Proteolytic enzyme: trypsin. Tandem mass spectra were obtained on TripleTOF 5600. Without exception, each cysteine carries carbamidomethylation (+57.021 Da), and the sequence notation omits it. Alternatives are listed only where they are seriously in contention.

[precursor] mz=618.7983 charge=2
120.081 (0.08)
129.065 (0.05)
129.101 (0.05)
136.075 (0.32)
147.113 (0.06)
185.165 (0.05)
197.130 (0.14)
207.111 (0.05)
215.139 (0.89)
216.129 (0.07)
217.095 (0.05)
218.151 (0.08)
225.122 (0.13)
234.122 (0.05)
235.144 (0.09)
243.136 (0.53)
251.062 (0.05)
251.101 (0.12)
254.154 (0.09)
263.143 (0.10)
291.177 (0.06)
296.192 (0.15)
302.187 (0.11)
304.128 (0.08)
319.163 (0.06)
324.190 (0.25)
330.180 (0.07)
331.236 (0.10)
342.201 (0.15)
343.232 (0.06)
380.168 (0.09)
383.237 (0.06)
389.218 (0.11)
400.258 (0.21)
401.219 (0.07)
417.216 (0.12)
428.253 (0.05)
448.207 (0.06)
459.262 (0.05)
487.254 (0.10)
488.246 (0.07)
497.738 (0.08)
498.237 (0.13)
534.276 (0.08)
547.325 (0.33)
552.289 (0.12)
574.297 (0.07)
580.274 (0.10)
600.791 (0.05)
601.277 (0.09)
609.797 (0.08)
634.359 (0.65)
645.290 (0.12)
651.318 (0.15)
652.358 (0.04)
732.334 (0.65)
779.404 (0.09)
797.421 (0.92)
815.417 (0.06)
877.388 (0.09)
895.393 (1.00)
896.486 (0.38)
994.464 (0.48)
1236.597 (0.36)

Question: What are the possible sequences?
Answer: {"ELVYSFS[+79.9663]LAK": "almost certain, 99%"}

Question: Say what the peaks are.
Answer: {"120.081": "imm. F", "136.075": "imm. Y", "147.113": "y1", "215.139": "a2", "218.151": "y2", "225.122": "b2-H2O", "243.136": "b2", "324.190": "b3-H2O", "331.236": "y3", "342.201": "b3", "400.258": "y4-H3PO4", "448.207": "y7++", "487.254": "b4-H2O", "497.738": "y8++", "498.237": "y4", "547.325": "y5-H3PO4", "574.297": "b5-H2O", "609.797": "prec-H2O++", "634.359": "y6-H3PO4", "645.290": "y5", "732.334": "y6", "797.421": "y7-H3PO4", "877.388": "y7-H2O", "895.393": "y7", "896.486": "y8-H3PO4", "994.464": "y8", "1236.597": "prec"}

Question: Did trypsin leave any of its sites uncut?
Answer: Missed sites: 0.

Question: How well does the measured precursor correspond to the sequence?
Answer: From the calculated m/z, 618.7992, an error of -1.5 ppm follows.